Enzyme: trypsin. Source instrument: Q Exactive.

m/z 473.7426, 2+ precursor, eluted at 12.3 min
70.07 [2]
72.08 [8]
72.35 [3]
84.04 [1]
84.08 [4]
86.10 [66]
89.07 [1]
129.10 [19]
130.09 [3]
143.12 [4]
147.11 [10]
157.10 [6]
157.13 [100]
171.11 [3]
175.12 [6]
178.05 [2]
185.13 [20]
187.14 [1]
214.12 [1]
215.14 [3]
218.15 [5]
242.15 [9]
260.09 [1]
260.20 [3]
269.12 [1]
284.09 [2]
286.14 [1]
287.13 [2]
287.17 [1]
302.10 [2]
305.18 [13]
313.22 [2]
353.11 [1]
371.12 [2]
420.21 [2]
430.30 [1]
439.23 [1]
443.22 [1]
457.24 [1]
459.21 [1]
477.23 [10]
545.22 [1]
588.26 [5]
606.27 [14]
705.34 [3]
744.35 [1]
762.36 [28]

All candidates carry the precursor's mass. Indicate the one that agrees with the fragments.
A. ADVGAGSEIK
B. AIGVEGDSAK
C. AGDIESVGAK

Chosen: B (AIGVEGDSAK). Matches among the b and y ions: 3 for A, 10 for B and 2 for C.

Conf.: 99%
Fragment assignments:
  157.13 a2
  86.10 immonium L/I
  762.36 y8
  185.13 b2
  129.10 y1-H2O
  606.27 y6
  305.18 y3
  477.23 y5
  147.11 y1
  242.15 b3
  72.08 immonium V
  157.10 internal-GV
  588.26 y6-H2O
  218.15 y2
  143.12 internal-IG-CO
  84.08 immonium K-NH3
  171.11 internal-IG
  705.34 y7
  130.09 y1-NH3
  302.10 internal-EGD
  420.21 y4
  284.09 internal-EGD-H2O
  286.14 internal-GVE
  744.35 y8-H2O
  260.09 internal-GDS
  287.17 y3-H2O
  459.21 y5-H2O
  84.04 immonium E-H2O